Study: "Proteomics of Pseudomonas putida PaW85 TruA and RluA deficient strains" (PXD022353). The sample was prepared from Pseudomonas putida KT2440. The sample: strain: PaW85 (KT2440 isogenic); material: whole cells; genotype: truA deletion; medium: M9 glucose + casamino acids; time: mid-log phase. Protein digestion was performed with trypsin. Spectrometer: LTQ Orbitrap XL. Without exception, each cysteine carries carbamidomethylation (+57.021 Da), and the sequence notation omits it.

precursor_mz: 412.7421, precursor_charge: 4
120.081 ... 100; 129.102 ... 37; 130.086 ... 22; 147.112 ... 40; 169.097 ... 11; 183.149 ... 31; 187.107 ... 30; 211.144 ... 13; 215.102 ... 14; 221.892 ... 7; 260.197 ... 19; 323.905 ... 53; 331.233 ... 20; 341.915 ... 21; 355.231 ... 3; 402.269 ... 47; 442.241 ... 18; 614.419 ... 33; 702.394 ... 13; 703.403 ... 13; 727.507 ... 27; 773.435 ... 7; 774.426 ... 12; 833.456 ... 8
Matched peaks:
| m/z | ion |
|---|---|
| 147.112 | y1 +K |
| 260.197 | y2 +I |
| 331.233 | y3 +A |
| 402.269 | y4 +A |
| 833.456 | b7 |
| 129.102 | y1-H2O |
| 130.086 | y1-NH3 |
| 169.097 | int(PA) |
| 355.231 | int(VAAI) |
| 120.081 | imm F |
Interpretation: FKLFPAEISGGVAAIK
Confidence: 0.90
Mass error: -0.2 ppm; Intensity explained: 51%; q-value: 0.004; Measured neutral mass: 1646.939 Da